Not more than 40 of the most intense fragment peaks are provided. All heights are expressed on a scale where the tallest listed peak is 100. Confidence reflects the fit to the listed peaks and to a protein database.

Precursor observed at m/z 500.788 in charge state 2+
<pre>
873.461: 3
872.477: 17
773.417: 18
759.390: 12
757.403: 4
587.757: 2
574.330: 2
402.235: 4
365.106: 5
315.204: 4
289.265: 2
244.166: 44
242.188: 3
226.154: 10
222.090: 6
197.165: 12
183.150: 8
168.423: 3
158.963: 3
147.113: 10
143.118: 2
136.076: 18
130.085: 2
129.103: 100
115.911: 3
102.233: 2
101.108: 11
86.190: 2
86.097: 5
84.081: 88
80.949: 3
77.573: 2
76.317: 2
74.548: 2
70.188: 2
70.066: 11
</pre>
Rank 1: KLEEVSAPK
Conf.: very high
Runners-up: nothing close
Molecular formula: C44H77N11O15
Intensity explained: 76%
Backbone bonds with an ion: 6 of 8
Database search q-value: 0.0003
Protein match: 60S ribosomal protein L6 (BJF96_g4829, A0A2J8C4L0)
Location: 120-128
Species: Verticillium dahliae
Peak annotations:
| m/z | ion |
|---|---|
| 70.066 | P immonium |
| 84.081 | K-NH3 immonium |
| 86.097 | L/I immonium |
| 101.108 | a1 |
| 129.103 | y1-H2O |
| 130.085 | y1-NH3 |
| 147.113 | y1 |
| 226.154 | y2-H2O |
| 242.188 | b2 |
| 244.166 | y2 |
| 315.204 | y3 |
| 402.235 | y4 |
| 757.403 | b7 |
| 759.390 | y7 |
| 872.477 | y8 |

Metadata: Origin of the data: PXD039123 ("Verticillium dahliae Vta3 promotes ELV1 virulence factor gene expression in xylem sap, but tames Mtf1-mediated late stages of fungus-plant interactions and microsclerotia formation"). The sample was sourced from Verticillium dahliae JR2. Mycelium grown 5 days in potato dextrose medium; protein extraction, GFP-Trap agarose pull-down, chloroform-methanol extraction, trypsin digest with RapiGest, StageTip cleanup; nanoLC-MS/MS on Q Exactive HF (HCD), MaxQuant/Perseus label-free analysis. Sample details: strain: JR2; material: mycelium; medium: potato dextrose medium; time: 5 days growth; extract: GFP-Trap pull-down eluate. The proteins had been digested by trypsin. Note that the instrument was Q Exactive HF. Processing: isotope clusters collapsed and converted to charge 1; other peaks left as measured.